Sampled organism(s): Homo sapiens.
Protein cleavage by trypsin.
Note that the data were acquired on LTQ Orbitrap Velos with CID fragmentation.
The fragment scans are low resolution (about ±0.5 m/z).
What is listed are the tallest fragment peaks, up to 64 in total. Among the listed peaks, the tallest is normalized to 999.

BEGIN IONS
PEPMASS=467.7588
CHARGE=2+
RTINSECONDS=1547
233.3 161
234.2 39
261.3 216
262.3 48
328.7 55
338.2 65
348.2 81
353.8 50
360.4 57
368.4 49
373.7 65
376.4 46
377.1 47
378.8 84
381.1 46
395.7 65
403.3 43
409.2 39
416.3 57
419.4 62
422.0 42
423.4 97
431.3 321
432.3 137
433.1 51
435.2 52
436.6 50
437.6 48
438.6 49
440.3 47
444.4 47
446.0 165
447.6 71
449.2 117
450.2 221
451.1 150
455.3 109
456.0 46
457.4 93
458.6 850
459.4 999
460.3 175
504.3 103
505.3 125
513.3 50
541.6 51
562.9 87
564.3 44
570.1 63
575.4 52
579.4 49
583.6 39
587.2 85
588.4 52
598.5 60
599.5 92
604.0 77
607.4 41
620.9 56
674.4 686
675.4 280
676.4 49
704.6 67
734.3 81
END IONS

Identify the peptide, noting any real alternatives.
LFSGVANAR - 90%

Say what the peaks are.
| m/z | ion |
|---|---|
| 458.6 | parent-18^2+ |
| 674.4 | y7 |
| 431.3 | y4 |
| 675.4 | y7 13C |
| 261.3 | b2 |
| 233.3 | a2 |
| 504.3 | b5 |
| 348.2 | b3 |
| 575.4 | b6 |
| 513.3 | y5-17 |